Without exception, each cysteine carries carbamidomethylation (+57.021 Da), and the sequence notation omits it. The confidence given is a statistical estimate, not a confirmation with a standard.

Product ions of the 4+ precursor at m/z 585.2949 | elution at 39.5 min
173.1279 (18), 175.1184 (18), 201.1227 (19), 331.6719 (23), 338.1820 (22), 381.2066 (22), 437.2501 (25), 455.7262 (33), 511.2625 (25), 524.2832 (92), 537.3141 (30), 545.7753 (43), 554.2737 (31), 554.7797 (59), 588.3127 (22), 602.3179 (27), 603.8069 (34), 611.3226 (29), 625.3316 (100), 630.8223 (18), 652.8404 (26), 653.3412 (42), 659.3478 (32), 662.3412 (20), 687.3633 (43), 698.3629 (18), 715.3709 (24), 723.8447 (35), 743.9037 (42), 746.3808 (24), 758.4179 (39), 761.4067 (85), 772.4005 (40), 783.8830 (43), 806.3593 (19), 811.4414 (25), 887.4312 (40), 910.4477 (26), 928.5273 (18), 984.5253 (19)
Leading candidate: KPQNHGVPYSLTEDFTSVYR (confidence 0.99)
PTMs: none
Chemical formula: C105H156N28O33
Error: +4.9 ppm
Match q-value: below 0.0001
Measured neutral mass: 2337.150 Da
Stretches of unproven order: K1-G6, P8-Y9, T12-E13
Annotation:
173.1279  internal-SL-CO
175.1184  y1
201.1227  internal-SL
331.6719  b6++
338.1820  y2
381.2066  b7++
437.2501  y3
511.2625  b9++
524.2832  y4
545.7753  b10-H2O++
554.7797  b10++
602.3179  b11-H2O++
611.3226  b11++
625.3316  y5
652.8404  b12-H2O++
653.3412  b12-NH3++
662.3412  b6
761.4067  b7
772.4005  y6
783.8830  b14++
887.4312  y7

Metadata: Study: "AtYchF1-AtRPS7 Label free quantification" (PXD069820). This one is from Arabidopsis thaliana. Conditions of this sample: material: whole seedlings; time: 11 days old. Digest: trypsin. Measured on Orbitrap Fusion Lumos (HCD).